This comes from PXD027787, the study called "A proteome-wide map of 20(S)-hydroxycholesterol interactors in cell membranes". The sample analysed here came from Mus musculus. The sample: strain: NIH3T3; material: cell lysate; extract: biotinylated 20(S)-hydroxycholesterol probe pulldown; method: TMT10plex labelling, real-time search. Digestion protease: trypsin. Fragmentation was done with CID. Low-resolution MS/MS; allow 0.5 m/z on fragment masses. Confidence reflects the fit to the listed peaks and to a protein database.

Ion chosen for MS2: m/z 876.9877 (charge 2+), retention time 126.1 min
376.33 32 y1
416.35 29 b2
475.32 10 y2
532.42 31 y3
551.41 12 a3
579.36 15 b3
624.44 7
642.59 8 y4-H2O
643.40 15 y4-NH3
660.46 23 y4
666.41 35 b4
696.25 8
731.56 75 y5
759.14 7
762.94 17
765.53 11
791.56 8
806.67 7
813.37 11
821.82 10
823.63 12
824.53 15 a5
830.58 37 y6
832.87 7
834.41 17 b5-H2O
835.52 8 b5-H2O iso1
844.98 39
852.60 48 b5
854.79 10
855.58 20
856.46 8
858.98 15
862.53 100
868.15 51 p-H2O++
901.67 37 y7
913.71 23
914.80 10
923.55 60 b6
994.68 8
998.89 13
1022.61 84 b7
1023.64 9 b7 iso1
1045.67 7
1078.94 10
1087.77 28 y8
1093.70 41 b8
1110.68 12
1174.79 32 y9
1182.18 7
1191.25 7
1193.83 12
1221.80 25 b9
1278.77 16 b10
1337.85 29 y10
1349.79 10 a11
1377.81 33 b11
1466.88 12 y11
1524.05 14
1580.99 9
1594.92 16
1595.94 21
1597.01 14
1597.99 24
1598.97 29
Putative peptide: [TMT6plex]-GEYSWAVAQGVK[TMT6plex] (prob. 0.99)
Mods: a TMT 6/10/11-plex tag on the N-terminus and a TMT 6/10/11-plex tag on K12 | Formula: C75[13C]8H127N17[15N]2O22 | Mass error: -0.2 ppm | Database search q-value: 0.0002 | From protein: Lymphocyte antigen 75 (Ly75, Q60767) | Observed mass: 1751.961 Da | Residues the ladder does not order: none